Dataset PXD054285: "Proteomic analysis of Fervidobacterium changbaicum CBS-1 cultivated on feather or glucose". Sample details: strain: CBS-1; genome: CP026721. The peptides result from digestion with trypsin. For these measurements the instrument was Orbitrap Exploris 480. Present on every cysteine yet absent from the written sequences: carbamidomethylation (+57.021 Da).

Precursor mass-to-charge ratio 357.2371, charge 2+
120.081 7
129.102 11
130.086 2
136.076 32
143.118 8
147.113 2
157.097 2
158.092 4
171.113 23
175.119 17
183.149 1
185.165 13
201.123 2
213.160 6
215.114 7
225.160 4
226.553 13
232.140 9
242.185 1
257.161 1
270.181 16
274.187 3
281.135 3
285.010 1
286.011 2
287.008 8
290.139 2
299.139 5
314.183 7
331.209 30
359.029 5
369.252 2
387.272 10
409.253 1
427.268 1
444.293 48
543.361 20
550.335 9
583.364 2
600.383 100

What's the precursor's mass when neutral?
In daltons, 712.460, from (m/z − 1.00728) × 2.

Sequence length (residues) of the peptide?
Peptide length = 7 residues.

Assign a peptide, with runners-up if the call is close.
IGVIVGR [very strong, 99%]

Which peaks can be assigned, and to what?
int(GV-CO) at 129.102, a2+ at 143.118, int(GV) at 157.097, y1-NH3+ at 158.092, b2+ at 171.113, y1+ at 175.119, int(VI-CO) at 185.165, int(VI) at 213.160, y2-NH3+ at 215.114, y2+ at 232.140, a3+ at 242.185, b3+ at 270.181, y3-NH3+ at 314.183, y3+ at 331.209, int(GVIV) at 369.252, y4-NH3+ at 427.268, y4+ at 444.293, y5+ at 543.361, y6+ at 600.383

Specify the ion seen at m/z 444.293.
The ion y4+ accounts for m/z 444.293: the last 4 residues (IVGR), charge 1+.

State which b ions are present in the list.
b2 and b3.

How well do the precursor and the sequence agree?
Taking 357.2371 as the calculated m/z, the error equals +0.1 ppm.